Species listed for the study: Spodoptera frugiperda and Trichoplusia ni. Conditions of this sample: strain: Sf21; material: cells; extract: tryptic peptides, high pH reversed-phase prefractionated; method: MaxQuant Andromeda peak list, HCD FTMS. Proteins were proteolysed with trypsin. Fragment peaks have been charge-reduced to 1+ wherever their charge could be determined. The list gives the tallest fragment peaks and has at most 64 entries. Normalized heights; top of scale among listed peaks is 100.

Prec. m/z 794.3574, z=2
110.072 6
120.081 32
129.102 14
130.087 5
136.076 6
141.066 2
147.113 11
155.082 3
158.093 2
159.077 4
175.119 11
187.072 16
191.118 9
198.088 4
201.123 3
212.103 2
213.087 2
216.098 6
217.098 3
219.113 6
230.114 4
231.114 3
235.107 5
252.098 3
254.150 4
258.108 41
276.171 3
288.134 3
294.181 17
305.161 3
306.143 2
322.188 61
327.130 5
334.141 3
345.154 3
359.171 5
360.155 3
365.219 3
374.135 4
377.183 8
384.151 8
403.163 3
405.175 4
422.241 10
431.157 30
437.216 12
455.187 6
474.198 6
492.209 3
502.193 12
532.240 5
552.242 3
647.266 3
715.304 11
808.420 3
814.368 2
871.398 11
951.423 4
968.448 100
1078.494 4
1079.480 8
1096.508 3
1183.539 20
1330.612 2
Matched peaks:
- 968.448: y8
- 322.188: y2
- 258.108: b3
- 120.081: imm. F
- 1183.539: y10
- 187.072: b2
- 437.216: y3
- 871.398: y7
- 175.119: y1
- 715.304: y5
- 191.118: int. AF-CO
- 1079.480: y9-NH3
- 377.183: a4
- 216.098: int. SQ
- 474.198: b5-H2O
- 136.076: imm. Y
- 219.113: int. AF
- 532.240: int. PGVYD
- 235.107: int. FS
- 951.423: y8-NH3
- 230.114: a3
- 1078.494: y9-H2O
- 198.088: int. SQ-H2O
- 405.175: b4
- 159.077: a2
- 254.150: int. PGV
- 305.161: y2-NH3
- 155.082: int. PG
- 647.266: int. PGVYDD
- 1096.508: y9
- 552.242: y4
- 288.134: int. AFS-H2O
- 492.209: b5
- 334.141: int. DAF
- 217.098: int. FS-H2O
- 306.143: int. AFS
- 158.093: y1-NH3
- 814.368: y6
- 1330.612: y11
Best candidate: ADAFSQPGVYDDFR
Probability: 99%
Other possibilities: none
Modifications: none
Elemental formula: C71H98N18O24
Monoisotopic mass: 1586.7001 Da
Explained intensity: 73%
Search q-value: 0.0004
Observed mass: 1586.700 Da